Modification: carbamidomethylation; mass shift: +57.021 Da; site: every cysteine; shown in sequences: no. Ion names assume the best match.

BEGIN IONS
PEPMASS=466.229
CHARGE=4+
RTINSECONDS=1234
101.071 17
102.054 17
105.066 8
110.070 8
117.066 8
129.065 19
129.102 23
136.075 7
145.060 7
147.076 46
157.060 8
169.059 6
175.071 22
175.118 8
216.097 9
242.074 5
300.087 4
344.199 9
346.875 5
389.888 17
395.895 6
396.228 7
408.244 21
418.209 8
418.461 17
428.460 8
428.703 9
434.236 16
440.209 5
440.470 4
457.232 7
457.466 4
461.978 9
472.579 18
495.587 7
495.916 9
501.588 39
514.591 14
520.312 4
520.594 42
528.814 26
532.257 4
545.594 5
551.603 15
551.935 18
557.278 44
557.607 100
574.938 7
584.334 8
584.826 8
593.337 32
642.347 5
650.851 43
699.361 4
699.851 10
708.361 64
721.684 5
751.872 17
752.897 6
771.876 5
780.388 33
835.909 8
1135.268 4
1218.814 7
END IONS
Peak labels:
  708.361 y11++
  147.076 a2
  650.851 y10++
  520.594 y13+++
  501.588 y12+++
  780.388 y13++
  593.337 y9++
  528.814 y8++
  175.071 b2
  408.244 y6++
  472.579 y11+++
  102.054 Imm-E
  101.071 Imm-Q
  751.872 y12++
  434.236 y10+++
  699.851 y11-NH3++
  216.097 int SQ
  344.199 y5++
  461.978 parent-NH3++++
  175.118 y1
  157.060 b2-H2O
  584.334 y9-H2O++
  835.909 y14-NH3++
  584.826 y9-NH3++
  117.066 int GS-CO
  145.060 int GS
  396.228 y9+++ iso1
  395.895 y9+++
  771.876 y13-NH3++
  699.361 y11-H2O++
Putative peptide: SSQGSDDEQIKRENIR
Estimated confidence: very high
Alternatives: -
Modified residues: none | Calculated mass: 1860.8926 Da | Cleavages seen: 10 of 15 | Protein: Septin-10 (SEPTIN10, Q9P0V9) | Position in protein: 24-39 | Stretches of unproven order: Q9-I10, R12-I15

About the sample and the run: Sample origin: Homo sapiens. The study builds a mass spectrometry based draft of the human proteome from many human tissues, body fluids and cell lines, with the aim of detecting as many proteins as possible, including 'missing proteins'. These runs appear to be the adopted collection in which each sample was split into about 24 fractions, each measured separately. For these spectra the fragmentation method was HCD.